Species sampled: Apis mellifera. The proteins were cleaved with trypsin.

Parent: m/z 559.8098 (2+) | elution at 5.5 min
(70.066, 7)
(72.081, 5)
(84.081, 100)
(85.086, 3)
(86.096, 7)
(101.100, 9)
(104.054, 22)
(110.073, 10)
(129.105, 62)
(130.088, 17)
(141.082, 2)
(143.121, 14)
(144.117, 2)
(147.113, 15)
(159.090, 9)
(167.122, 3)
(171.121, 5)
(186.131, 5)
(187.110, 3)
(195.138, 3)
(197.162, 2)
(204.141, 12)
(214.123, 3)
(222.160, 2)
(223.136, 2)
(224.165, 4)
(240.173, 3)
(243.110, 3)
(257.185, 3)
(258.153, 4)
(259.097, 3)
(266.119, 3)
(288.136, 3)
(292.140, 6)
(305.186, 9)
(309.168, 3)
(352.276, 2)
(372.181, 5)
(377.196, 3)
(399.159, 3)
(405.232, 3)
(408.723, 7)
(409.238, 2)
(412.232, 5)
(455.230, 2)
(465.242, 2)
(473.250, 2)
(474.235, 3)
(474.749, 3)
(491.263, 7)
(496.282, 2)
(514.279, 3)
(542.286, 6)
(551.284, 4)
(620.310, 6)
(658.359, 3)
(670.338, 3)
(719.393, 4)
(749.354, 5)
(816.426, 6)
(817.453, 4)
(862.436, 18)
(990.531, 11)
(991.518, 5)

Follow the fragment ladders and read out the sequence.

Precursor m/z = 559.8098, charge = 2+, neutral mass = 1117.605 Da.

In the y series, reading runs from the C-terminus and begins at water plus a proton (19.018):
y1 147.113: +128.095 = K
y2 204.141: +57.028 = G
y3 305.186: +101.045 = T
y4 491.263: +186.077 = W
y5 620.310: +129.047 = E
y6 749.354: +129.044 = E
y7 862.436: +113.082 = L/I
y8 990.531: +128.095 = K
What is left from the last y ion to MH+: 128.08 = K

With a calculated mass of 1117.613 Da, KKLEEWTGK is the matched peptide. The mass differences alone cannot distinguish L from I.

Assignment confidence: 0.99
Explained peaks: 84.081 (immonium K-NH3), 85.086 (immonium K-NH3 iso1), 86.096 (immonium L/I), 129.105 (y1-H2O), 130.088 (y1-NH3), 147.113 (y1), 159.090 (immonium W), 187.110 (y2-NH3), 204.141 (y2), 240.173 (b2-NH3), 305.186 (y3), 352.276 (b3-H2O), 372.181 (int. LEE), 473.250 (y4-H2O), 474.235 (y4-NH3), 491.263 (y4), 620.310 (y5), 749.354 (y6), 862.436 (y7), 990.531 (y8), 991.518 (y8 iso1)